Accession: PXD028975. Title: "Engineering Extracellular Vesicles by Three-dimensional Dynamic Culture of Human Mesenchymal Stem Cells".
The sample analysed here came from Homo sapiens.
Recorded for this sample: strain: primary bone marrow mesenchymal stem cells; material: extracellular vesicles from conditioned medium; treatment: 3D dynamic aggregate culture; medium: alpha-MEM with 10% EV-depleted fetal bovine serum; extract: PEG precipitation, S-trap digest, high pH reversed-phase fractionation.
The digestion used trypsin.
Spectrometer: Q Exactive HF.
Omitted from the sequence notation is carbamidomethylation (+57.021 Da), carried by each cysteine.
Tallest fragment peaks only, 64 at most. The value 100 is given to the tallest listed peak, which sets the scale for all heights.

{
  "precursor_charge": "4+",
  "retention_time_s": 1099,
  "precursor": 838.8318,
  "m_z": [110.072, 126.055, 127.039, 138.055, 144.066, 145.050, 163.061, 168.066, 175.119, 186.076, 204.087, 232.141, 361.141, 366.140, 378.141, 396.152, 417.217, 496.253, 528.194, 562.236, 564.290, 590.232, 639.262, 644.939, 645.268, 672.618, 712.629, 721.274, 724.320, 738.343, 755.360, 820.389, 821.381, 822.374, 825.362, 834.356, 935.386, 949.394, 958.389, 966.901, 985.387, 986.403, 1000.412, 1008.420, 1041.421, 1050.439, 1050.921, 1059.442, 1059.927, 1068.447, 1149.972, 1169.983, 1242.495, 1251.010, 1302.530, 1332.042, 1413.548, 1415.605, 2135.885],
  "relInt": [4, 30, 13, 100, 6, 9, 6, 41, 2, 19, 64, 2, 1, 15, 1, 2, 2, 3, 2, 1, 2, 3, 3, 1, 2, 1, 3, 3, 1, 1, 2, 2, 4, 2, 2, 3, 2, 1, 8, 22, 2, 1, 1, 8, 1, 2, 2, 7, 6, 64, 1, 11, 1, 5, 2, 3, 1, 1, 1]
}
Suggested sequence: HEEGHMLN[Glycan:HexNAc3Hex5]CTCFGQGR (prob. 90%)
Calculated mass: 3351.2848 Da
Neutral mass: 3351.298 Da
Order taken from the database: H1-E3, G4-H5, N8-C9, G13-Q14
Fragment ions:
ion	m/z
HexNAc fragment	138.055
Y1^2+	1068.447
HexNAc	204.087
HexNAc-2H2O	168.066
Y0^2+	966.901
HexNAc-H2O	186.076
HexHexNAc	366.140
Y2^2+	1169.983
HexNAc fragment	144.066
Y3^2+	1251.010
imm. H	110.072
b5	590.232
Y1^3+	712.629
b7	834.356
Y4^2+	1332.042
b6	721.274
y7	825.362
y4	417.217
y1	175.119
b3	396.152
Hex2HexNAc	528.194
y5	564.290
y2	232.141
y6	724.320
b3-H2O	378.141
Y0^3+	644.939
a5	562.236
b6^2+	361.141
Y1	2135.885